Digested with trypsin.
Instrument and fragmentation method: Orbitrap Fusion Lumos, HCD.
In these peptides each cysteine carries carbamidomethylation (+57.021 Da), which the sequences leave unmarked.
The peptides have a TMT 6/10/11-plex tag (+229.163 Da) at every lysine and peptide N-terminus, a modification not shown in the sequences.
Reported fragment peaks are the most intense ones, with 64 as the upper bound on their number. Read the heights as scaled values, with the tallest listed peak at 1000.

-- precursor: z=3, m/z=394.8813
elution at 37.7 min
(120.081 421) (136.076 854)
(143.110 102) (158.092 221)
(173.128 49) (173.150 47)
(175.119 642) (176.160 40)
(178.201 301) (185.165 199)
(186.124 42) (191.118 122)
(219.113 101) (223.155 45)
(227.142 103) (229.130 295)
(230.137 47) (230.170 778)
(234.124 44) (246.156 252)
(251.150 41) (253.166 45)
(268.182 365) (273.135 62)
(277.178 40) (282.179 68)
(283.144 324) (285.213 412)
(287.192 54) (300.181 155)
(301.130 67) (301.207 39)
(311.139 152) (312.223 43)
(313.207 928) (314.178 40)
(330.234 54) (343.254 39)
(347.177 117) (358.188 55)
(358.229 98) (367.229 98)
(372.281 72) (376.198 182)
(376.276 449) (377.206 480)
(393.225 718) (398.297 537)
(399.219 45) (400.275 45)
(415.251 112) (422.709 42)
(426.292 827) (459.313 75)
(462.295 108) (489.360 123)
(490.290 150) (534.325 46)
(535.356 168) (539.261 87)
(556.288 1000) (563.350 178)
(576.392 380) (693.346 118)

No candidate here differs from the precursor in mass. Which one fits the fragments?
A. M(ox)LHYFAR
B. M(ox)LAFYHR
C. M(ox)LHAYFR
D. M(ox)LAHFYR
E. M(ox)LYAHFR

A, peptide M(ox)LHYFAR.

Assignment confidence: firm, 99%
Fragment annotation:
ion	m/z
imm(F)	120.081
imm(Y)	136.076
y1-NH3	158.092
y1	175.119
int(FA-CO)	191.118
int(FA)	219.113
int(LH-CO)	223.155
y2-NH3	229.130
tag ion	230.170
y2	246.156
int(LH)	251.150
int(HY-CO)	273.135
int(YF-CO)	283.144
int(HY)	301.130
int(YF)	311.139
b3^2+	314.178
y5^2+	347.177
y3-NH3	376.198
b1	377.206
y3	393.225
b2-CH4SO	426.292
a2	462.295
b2	490.290
y4-NH3	539.261
y4	556.288
b3-CH4SO	563.350
y5	693.346